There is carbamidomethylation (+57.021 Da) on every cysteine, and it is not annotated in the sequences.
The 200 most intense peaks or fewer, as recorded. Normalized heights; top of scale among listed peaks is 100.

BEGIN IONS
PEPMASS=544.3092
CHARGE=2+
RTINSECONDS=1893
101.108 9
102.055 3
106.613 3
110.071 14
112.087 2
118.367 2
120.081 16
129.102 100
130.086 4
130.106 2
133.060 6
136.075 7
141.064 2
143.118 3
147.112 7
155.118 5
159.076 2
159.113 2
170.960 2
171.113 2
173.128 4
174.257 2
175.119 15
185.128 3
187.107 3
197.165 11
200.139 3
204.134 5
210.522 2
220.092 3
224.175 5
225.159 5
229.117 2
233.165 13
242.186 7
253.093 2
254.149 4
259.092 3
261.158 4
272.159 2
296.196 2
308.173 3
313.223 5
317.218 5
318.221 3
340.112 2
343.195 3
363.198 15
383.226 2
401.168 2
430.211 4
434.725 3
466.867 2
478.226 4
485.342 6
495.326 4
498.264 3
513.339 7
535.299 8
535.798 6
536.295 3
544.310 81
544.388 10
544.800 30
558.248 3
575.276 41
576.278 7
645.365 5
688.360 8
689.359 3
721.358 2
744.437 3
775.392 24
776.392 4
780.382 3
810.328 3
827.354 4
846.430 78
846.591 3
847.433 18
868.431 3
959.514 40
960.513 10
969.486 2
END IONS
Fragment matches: 175.119 y1 +R; 363.198 y3 +ST; 478.226 y4 +D; 575.276 y5 +P; 688.360 y6 +L; 775.392 y7 +S; 846.430 y8 +A; 959.514 y9 +L; 242.186 b2 +KL; 313.223 b3 +A; 513.339 b5 +SL; 558.248 y5-NH3; 224.175 b2-H2O; 225.159 b2-NH3; 296.196 b3-NH3; 383.226 b4-NH3; 495.326 b5-H2O; 101.108 a1; 485.342 a5; 535.299 precursor-H2O(2+); 544.310 precursor(2+); 141.064 int(AS-H2O); 159.076 int(AS); 185.128 int(LA); 254.149 int(LAS-H2O); 272.159 int(LAS); 401.168 int(PDST); 112.087 imm R-NH3; 535.798 precursor-H2O(2+) iso1; 536.295 precursor-H2O(2+) iso2; 576.278 y5 iso1; 689.359 y6 iso1; 776.392 y7 iso1; 847.433 y8 iso1; 960.513 y9 iso1
Possible sequences:
1. KLASLPDSTR, 99%
Modified residues: none; Formula: C46H82N14O16; Calculated mass: 1086.6033 Da; Precursor mass error: +0.5 ppm; Matched intensity: 57%; Bond coverage: 8 of 9; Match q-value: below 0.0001; Measured neutral mass: 1086.604 Da; Stretches of unproven order: S8-T9

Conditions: Species of origin: Marchantia polymorpha. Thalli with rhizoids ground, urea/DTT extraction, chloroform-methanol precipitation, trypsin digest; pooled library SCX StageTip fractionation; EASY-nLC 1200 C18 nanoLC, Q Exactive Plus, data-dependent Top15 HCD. Experimental condition: run type: fraction series; material: thallus with rhizoids; pooled conditions: Tak-1, Tak-2, Mpfer-1, Mpmri-1; extract: strong cation exchange fractionation; fraction: SCX fraction 8. Protein digestion was performed with trypsin. Acquisition details: instrument Q Exactive Plus, fragmentation HCD.